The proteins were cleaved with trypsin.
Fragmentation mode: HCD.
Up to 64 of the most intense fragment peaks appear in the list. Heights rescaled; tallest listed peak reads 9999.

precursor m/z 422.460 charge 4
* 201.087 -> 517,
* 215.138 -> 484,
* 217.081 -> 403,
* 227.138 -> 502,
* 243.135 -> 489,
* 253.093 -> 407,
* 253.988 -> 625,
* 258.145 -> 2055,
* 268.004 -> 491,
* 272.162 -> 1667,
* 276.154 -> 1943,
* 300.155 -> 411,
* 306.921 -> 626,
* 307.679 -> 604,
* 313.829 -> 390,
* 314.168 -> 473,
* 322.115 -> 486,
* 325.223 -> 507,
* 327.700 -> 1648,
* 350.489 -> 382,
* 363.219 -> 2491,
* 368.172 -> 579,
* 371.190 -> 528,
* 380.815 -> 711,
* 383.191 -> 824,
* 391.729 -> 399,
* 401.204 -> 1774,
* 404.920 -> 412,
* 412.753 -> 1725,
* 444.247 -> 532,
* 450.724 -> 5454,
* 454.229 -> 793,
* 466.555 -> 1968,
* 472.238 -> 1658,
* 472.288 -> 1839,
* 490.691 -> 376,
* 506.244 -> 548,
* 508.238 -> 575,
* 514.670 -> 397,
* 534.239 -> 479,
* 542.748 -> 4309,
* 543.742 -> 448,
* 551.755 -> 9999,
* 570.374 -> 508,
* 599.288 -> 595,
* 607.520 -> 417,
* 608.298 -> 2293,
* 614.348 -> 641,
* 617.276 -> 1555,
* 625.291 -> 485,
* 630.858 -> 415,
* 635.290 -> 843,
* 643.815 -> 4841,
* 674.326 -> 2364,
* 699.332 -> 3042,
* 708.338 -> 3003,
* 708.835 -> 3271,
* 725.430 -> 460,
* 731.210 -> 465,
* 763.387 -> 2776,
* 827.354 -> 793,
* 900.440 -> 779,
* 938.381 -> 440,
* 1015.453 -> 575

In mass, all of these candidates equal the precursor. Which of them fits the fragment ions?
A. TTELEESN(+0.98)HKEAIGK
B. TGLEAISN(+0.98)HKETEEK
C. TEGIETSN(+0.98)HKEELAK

B, namely TGLEAISN(+0.98)HKETEEK. Matched b and y ions: 1 for A, 16 for B and 2 for C.

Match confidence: 0.99
Annotated peaks: {"201.087": "internal EA", "215.138": "internal LE-CO", "243.135": "internal LE", "253.093": "internal N(+0.98)H", "258.145": "y2-H2O", "272.162": "b3", "276.154": "y2", "300.155": "internal GLE", "368.172": "y9^3", "371.190": "internal GLEA", "383.191": "b4-H2O", "401.204": "b4", "444.247": "a5", "450.724": "y7^2", "454.229": "b5-H2O", "472.238": "b5", "506.244": "y4", "508.238": "y8^2", "542.748": "y9-H2O^2", "551.755": "y9^2", "599.288": "y10-H2O^2", "608.298": "y10^2", "617.276": "y5-H2O", "635.290": "y5", "643.815": "y11^2", "699.332": "y12-H2O^2", "708.338": "y12^2", "708.835": "y12^2+i", "763.387": "y6", "900.440": "y7", "1015.453": "y8"}